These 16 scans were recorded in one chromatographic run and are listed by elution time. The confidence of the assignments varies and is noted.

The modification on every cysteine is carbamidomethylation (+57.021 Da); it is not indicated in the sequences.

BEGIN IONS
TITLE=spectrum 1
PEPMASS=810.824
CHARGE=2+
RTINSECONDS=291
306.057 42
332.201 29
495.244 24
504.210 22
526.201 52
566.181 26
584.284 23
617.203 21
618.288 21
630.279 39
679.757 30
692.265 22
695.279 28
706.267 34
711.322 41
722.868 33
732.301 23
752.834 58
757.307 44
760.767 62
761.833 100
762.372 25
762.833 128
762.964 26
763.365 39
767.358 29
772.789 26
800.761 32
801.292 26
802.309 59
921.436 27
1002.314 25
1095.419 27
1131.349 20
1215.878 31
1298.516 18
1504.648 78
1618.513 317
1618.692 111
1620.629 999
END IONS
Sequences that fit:
#1 TYSSSGSSGGSHPSS(ph)R, probability 0.30
#2 TYSSSGSSGGSHPS(ph)SR, probability 0.25
Measured neutral mass: 1619.633 Da
Annotation, taking the likeliest candidate: 526.20 y4; 757.31 b8; 761.83 prec-H3PO4²⁺; 802.31 prec-NH3²⁺; 1095.42 b12; 1620.63 prec

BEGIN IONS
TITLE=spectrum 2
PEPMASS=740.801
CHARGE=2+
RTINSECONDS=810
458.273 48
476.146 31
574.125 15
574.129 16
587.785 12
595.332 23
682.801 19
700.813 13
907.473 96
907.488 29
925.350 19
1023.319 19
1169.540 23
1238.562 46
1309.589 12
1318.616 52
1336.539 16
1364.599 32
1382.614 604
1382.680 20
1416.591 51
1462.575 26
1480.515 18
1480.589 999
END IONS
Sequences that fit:
#1 SGS(ph)M(ox)DPSGAHPSVR, probability 0.75
#2 S(ph)GSM(ox)DPSGAHPSVR, probability 0.15
Measured neutral mass: 1479.587 Da
Annotation, taking the likeliest candidate: 458.27 y4; 476.15 b5-H3PO4; 574.13 b5; 595.33 y5; 907.47 y9; 925.35 b10-H3PO4; 1023.32 b10; 1169.54 y11; 1238.56 y12-H3PO4; 1336.54 y12; 1480.59 prec

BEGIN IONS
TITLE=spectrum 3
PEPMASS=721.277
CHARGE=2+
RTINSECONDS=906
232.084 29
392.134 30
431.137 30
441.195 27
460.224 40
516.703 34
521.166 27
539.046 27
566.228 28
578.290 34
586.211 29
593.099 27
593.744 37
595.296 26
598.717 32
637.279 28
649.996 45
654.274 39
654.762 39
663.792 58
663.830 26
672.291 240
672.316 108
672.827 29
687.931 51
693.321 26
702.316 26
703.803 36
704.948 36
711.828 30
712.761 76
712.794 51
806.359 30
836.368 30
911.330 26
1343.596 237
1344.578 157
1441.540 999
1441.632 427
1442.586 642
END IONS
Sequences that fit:
#1 CGSSEDLHDS(ph)VR, probability 0.90
Bonds covered: 2 of 11
Measured neutral mass: 1440.539 Da
Annotation: 516.70 y8-H2O²⁺; 521.17 b5; 595.30 y5-H3PO4; 672.29 prec-H3PO4²⁺; 712.76 prec-NH3²⁺; 806.36 y6; 1441.54 prec

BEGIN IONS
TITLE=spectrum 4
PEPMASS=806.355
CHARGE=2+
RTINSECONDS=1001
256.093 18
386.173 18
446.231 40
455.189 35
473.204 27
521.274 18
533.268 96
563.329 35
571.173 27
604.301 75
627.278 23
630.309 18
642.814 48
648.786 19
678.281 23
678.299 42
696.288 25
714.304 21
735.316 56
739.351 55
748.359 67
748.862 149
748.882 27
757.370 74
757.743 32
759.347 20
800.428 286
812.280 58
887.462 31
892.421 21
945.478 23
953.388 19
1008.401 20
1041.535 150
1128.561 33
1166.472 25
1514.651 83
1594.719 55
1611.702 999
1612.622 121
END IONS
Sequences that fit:
#1 AASSS(ph)SPGSPVASSPSR, probability 0.55
#2 AASS(ph)SSPGSPVASSPSR, probability 0.35
#3 AASSSS(ph)PGSPVASSPSR, probability 0.05
Measured neutral mass: 1610.695 Da
Annotation, taking the likeliest candidate: 386.17 b5-H3PO4; 446.23 y4; 473.20 b6-H3PO4; 521.27 y11²⁺; 533.27 y5; 571.17 b6; 604.30 y6; 627.28 b8-H3PO4; 642.81 y14-H3PO4²⁺; 714.30 b9-H3PO4; 735.32 y15²⁺; 757.37 prec-H3PO4²⁺; 800.43 y8; 812.28 b9; 887.46 y9; 1008.40 b11; 1041.54 y11; 1128.56 y12; 1166.47 b13; 1611.70 prec

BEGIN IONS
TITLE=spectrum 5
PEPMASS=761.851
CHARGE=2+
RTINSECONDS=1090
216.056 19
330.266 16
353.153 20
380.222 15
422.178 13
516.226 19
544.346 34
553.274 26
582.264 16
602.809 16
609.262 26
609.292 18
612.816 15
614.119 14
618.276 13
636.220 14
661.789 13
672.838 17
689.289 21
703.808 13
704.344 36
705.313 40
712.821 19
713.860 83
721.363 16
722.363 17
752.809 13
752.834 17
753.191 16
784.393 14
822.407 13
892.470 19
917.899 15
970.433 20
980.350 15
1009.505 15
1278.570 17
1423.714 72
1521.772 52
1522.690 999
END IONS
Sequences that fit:
#1 LSSQHS(ph)SGDVGLGAK, probability 0.50
#2 LSSQHSS(ph)GDVGLGAK, probability 0.35
Measured neutral mass: 1521.687 Da
Annotation, taking the likeliest candidate: 544.35 y6; 553.27 b5; 609.26 y12-H2O²⁺; 618.28 y12²⁺; 661.79 y13²⁺; 705.31 y14²⁺; 752.83 prec-H2O²⁺; 970.43 y10; 1009.51 y11-H3PO4; 1522.69 prec

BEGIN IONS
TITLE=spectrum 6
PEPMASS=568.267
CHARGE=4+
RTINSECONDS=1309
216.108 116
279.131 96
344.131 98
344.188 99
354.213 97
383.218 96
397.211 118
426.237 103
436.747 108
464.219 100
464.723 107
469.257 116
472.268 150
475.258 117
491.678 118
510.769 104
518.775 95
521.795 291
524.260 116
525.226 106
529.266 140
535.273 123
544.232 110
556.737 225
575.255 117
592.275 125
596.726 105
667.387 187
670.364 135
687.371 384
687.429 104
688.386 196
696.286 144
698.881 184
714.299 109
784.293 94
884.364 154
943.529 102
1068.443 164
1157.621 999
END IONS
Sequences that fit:
#1 ESKEEETS(ph)IDVAGKPNEVTK, probability 0.70
#2 ES(ph)KEEETSIDVAGKPNEVTK, probability 0.10
#3 ESKEEET(ph)SIDVAGKPNEVTK, probability 0.10
Measured neutral mass: 2269.039 Da
Annotation, taking the likeliest candidate: 344.19 y6²⁺; 354.21 internal AGKP; 436.75 y8²⁺; 472.27 y9²⁺; 491.68 b8-H2O²⁺; 521.80 y10²⁺; 670.36 y13-H3PO4²⁺; 687.37 y6; 714.30 b6-H2O; 943.53 y9; 1157.62 y11

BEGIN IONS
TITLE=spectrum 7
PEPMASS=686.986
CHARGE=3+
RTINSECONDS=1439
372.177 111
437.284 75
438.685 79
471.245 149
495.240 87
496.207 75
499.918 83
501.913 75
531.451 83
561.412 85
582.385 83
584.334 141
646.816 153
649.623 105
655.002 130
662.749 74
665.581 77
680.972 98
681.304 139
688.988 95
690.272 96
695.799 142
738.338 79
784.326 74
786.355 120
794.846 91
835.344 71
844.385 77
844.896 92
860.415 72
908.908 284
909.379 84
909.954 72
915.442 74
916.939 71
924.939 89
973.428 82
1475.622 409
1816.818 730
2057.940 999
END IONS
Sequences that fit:
#1 IEEVLSPEGS(ph)PSKS(ph)PSKK, probability 0.30
#2 IEEVLSPEGSPSKS(ph)PS(ph)KK, probability 0.15
#3 IEEVLSPEGSPS(ph)KS(ph)PSKK, probability 0.10
#4 IEEVLSPEGS(ph)PSKSPS(ph)KK, probability 0.10
Measured neutral mass: 2057.936 Da
Annotation, taking the likeliest candidate: 372.18 b3; 471.25 b4; 584.33 b5; 680.97 prec-H2O³⁺; 681.30 prec-NH3³⁺; 794.85 y14²⁺; 844.39 y15²⁺; 908.91 y16²⁺; 973.43 y17²⁺; 1475.62 y13; 1816.82 y16

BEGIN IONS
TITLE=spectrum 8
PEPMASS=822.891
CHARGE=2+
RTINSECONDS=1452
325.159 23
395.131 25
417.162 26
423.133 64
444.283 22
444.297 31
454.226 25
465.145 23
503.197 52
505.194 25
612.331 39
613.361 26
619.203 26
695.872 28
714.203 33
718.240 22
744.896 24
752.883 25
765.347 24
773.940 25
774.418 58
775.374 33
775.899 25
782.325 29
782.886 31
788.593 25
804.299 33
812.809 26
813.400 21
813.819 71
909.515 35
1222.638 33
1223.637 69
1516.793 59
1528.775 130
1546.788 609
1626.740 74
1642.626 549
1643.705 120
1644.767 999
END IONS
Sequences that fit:
#1 SS(ph)PAPSENTHISPLK, probability 0.55
#2 S(ph)SPAPSENTHISPLK, probability 0.35
Measured neutral mass: 1643.767 Da
Annotation, taking the likeliest candidate: 395.13 a4; 423.13 b4; 444.28 y4; 695.87 y13²⁺; 718.24 b7-H2O; 909.52 y8; 1222.64 y11; 1644.77 prec

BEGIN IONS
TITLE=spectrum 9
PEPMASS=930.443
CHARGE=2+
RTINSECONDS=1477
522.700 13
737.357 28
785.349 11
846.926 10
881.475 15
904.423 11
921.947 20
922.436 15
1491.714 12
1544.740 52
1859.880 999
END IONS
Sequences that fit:
#1 VTDAPTYTT(ph)RDELVAK, probability 0.15
#2 VTDAPTY(ph)TTRDELVAK, probability 0.15
#3 VTDAPTYT(ph)TRDELVAK, probability 0.15
#4 VTDAPT(ph)YTTRDELVAK, probability 0.10
Measured neutral mass: 1858.871 Da
Annotation, taking the likeliest candidate: 737.36 y12²⁺; 921.95 prec-NH3²⁺; 1544.74 y13; 1859.88 prec

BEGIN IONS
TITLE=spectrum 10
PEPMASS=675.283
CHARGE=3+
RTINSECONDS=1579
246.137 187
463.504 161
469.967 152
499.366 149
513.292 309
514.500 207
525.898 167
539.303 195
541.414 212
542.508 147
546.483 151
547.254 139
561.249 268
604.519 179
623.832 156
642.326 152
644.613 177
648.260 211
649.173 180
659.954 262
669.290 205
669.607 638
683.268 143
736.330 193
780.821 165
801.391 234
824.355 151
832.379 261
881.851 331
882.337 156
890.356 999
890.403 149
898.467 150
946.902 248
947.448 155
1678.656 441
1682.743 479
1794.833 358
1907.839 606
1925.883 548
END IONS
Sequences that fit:
#1 MITNSLNHDS(ph)PPST(ph)PPR, probability 0.60
#2 MITNSLNHDS(ph)PPS(ph)TPPR, probability 0.25
Measured neutral mass: 2022.827 Da
Annotation, taking the likeliest candidate: 539.30 y5-H3PO4; 547.25 b5; 642.33 b6-H2O; 669.29 prec-H2O³⁺; 669.61 prec-NH3³⁺; 881.85 y15-NH3²⁺; 890.36 y15²⁺; 946.90 y16²⁺; 1678.66 y14; 1794.83 y16-H3PO4

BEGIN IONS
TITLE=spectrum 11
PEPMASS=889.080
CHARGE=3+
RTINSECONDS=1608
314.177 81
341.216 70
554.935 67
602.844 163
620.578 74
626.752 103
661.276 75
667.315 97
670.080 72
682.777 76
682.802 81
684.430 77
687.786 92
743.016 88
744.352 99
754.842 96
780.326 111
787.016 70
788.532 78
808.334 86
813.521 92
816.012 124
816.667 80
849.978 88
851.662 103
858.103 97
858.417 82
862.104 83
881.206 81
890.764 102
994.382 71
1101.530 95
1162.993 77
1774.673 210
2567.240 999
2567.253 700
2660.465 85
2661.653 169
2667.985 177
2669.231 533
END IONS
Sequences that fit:
#1 RAASS(ph)DQLRDNS(ph)PPPAFKPEPPK, probability 0.30
#2 RAAS(ph)SDQLRDNS(ph)PPPAFKPEPPK, probability 0.25
#3 RAAS(ph)S(ph)DQLRDNSPPPAFKPEPPK, probability 0.05
Measured neutral mass: 2664.218 Da
Annotation, taking the likeliest candidate: 341.22 y3; 602.84 y11²⁺; 1162.99 b20²⁺

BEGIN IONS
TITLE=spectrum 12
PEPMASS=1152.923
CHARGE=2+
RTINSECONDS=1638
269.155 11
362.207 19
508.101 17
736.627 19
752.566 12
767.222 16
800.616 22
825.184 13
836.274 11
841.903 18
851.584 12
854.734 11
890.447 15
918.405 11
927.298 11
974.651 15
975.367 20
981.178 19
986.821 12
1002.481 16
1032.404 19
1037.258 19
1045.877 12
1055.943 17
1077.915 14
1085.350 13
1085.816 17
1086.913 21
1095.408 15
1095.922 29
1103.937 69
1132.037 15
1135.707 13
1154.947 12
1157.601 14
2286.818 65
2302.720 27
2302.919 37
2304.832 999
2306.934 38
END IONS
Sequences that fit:
#1 QDDS(ph)PSGASYGQDYDLS(ph)PSR, probability 0.40
#2 QDDS(ph)PSGASYGQDYDLSPS(ph)R, probability 0.20
Measured neutral mass: 2303.831 Da
Annotation, taking the likeliest candidate: 508.10 b4-H2O; 767.22 b7; 1032.40 y8; 1103.94 prec-H3PO4²⁺; 2304.83 prec

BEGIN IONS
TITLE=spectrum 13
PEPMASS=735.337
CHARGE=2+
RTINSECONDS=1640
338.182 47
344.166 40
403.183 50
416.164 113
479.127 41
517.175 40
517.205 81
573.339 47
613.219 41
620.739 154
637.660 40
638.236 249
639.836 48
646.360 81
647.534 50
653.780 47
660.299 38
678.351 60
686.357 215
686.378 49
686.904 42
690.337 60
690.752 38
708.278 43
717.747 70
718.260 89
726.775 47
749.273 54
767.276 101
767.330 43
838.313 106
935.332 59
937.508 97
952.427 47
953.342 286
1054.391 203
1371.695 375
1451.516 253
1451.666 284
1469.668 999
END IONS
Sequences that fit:
#1 EERPEGS(ph)PTLFK, probability 0.50
#2 EERPEGSPT(ph)LFK, probability 0.05
Measured neutral mass: 1468.659 Da
Annotation, taking the likeliest candidate: 653.78 b11-NH3²⁺; 686.36 prec-H3PO4²⁺; 767.33 b7-H3PO4; 1469.67 prec

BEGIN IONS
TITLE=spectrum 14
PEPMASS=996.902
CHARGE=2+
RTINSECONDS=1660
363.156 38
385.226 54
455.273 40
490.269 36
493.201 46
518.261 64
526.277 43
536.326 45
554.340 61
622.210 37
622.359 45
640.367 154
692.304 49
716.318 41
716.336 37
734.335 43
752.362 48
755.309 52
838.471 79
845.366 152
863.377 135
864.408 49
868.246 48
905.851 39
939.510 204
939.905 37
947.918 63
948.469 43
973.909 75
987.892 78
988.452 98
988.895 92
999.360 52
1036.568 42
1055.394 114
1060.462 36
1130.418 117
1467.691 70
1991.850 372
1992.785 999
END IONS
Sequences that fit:
#1 IAFDAESEPNNSSGS(ph)MEK, probability 0.20
#2 IAFDAESEPNNSS(ph)GSMEK, probability 0.20
#3 IAFDAESEPNNS(ph)SGSMEK, probability 0.20
Measured neutral mass: 1991.789 Da
Annotation, taking the likeliest candidate: 490.27 a5; 518.26 b5; 716.32 b7-H2O; 734.34 b7; 845.37 b8-H2O; 863.38 b8; 947.92 prec-H3PO4²⁺; 987.89 prec-H2O²⁺; 1130.42 y10; 1992.79 prec

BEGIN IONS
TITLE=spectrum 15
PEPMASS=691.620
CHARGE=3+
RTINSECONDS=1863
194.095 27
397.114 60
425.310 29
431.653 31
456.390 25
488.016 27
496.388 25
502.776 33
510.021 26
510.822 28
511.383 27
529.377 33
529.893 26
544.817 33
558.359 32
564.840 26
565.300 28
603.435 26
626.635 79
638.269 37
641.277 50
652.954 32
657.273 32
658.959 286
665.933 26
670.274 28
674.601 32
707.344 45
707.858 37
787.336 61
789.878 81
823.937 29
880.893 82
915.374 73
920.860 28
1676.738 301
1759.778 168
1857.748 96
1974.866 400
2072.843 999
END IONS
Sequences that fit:
#1 SQT(ph)PS(ph)PSTLNIDHMEQK, probability 0.30
#2 S(ph)QTPS(ph)PSTLNIDHMEQK, probability 0.10
#3 SQT(ph)PSPS(ph)TLNIDHMEQK, probability 0.05
#4 SQT(ph)PSPST(ph)LNIDHMEQK, probability 0.05
Measured neutral mass: 2071.838 Da
Annotation, taking the likeliest candidate: 194.10 y3-NH3²⁺; 397.11 b3; 658.96 prec-H3PO4³⁺; 787.34 y6; 789.88 y14-H3PO4²⁺; 920.86 y15-NH3²⁺; 1676.74 y14; 1759.78 y15-H3PO4; 1857.75 y15; 2072.84 prec

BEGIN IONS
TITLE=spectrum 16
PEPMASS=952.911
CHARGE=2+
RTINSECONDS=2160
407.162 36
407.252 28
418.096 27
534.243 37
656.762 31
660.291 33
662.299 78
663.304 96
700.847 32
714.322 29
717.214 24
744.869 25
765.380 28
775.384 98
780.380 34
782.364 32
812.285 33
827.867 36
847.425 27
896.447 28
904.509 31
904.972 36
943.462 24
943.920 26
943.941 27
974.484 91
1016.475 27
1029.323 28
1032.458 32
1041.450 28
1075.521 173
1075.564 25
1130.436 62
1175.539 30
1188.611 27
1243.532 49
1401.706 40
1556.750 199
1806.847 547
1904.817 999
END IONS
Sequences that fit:
#1 SYSS(ph)PDITQAIQEEEK, probability 0.60
#2 SYS(ph)SPDITQAIQEEEK, probability 0.35
Measured neutral mass: 1903.807 Da
Annotation, taking the likeliest candidate: 407.16 b4-H3PO4; 534.24 y4; 662.30 y5; 700.85 y12²⁺; 717.21 b6; 775.38 y6; 812.29 b7-H2O; 827.87 y14²⁺; 943.92 prec-H2O²⁺; 974.48 y8; 1032.46 b10-H3PO4; 1075.52 y9; 1130.44 b10; 1188.61 y10; 1243.53 b11; 1556.75 y14-H3PO4; 1904.82 prec

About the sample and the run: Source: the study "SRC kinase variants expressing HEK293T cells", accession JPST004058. The material is from Homo sapiens. The sample: strain: HEK293T; material: cell lysate; extract: TiO2 phosphopeptide enrichment. Digestion enzyme: trypsin.